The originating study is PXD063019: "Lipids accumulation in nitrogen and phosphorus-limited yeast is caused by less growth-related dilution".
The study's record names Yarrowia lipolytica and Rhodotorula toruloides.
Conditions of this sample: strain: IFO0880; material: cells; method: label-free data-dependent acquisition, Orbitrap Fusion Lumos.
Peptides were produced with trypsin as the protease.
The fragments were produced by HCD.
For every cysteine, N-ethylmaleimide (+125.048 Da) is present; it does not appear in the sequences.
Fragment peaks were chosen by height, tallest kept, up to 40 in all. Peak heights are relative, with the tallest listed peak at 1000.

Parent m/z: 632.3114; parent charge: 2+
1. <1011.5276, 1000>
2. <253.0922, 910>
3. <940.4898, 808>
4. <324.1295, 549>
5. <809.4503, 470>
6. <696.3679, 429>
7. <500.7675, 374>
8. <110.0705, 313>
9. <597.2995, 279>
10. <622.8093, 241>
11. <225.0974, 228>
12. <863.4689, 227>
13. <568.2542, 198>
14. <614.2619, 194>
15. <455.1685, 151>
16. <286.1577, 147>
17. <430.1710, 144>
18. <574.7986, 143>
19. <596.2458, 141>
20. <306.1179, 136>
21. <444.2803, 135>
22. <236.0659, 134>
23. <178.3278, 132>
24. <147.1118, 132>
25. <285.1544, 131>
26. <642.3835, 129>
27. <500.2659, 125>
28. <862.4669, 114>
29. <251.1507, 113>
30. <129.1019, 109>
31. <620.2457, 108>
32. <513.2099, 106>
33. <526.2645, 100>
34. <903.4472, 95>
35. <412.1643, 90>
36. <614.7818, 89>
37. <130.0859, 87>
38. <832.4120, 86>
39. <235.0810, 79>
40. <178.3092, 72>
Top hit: DHAMLVATYSR, 0.99
Formula: C54H86N16O17S
Theoretical neutral mass: 1262.6078 Da
Error: +0.4 ppm
Backbone bonds with an ion: 7 of 10
Observed mass: 1262.608 Da
Order taken from the database: T8-R11
Ions assigned:
110.0705: Imm-H
225.0974: a(2)
235.0810: b(2)-18
253.0922: b(2)
306.1179: b(3)-18
324.1295: b(3)
455.1685: b(4)
526.2645: y(4)
568.2542: b(5)
574.7986: y(10)^2+
597.2995: y(5)
696.3679: y(6)
809.4503: y(7)
940.4898: y(8)
1011.5276: y(9)